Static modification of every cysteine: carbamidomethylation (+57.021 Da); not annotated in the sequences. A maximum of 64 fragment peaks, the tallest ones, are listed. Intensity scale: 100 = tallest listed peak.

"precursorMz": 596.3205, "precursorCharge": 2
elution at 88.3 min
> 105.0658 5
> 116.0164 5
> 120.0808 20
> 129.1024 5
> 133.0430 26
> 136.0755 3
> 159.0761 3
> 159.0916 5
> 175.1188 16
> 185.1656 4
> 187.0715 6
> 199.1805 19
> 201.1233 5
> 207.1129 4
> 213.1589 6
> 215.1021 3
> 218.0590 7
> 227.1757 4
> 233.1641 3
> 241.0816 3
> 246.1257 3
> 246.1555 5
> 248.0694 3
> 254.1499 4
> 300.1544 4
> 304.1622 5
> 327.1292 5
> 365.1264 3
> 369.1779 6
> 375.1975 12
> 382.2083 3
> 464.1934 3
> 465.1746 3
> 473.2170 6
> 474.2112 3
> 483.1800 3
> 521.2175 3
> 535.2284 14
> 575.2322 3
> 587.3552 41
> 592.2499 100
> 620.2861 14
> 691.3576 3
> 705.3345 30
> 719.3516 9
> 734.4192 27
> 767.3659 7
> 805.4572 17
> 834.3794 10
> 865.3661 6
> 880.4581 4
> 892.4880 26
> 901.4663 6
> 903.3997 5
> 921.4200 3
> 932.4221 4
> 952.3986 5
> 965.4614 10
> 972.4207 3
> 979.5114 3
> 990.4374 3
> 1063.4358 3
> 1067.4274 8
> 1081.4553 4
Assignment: ADLSAFPITTR (0.99)
Calculated mass: 1190.6295 Da; Precursor error: -2.6 ppm; Share of listed intensity explained: 28%; Cleavages seen: 6 of 10; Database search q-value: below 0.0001; Neutral mass: 1190.626 Da; Residues whose order the peaks leave open: A1-D2, P7-T10
Matched peaks:
  120.0808 imm(F)
  159.0761 a2
  175.1188 y1
  187.0715 b2
  300.1544 b3
  369.1779 b4-H2O
  587.3552 y5
  734.4192 y6
  805.4572 y7
  892.4880 y8
Probably mixed in: VGVGCFVDSCIGCAER (3+, m/z 595.93): y2 304.1622, y3 375.1975, b5 473.2170, y4 535.2284, y5 592.2499, b6 620.2861, y6 705.3345, b7 719.3516, b8 834.3794, y7 865.3661, y8 952.3986, y9 1067.4274

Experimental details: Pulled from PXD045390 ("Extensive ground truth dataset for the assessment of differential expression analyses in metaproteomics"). The digest was prepared with trypsin. Instrument used: Orbitrap Exploris 480. Fragmentation used: HCD.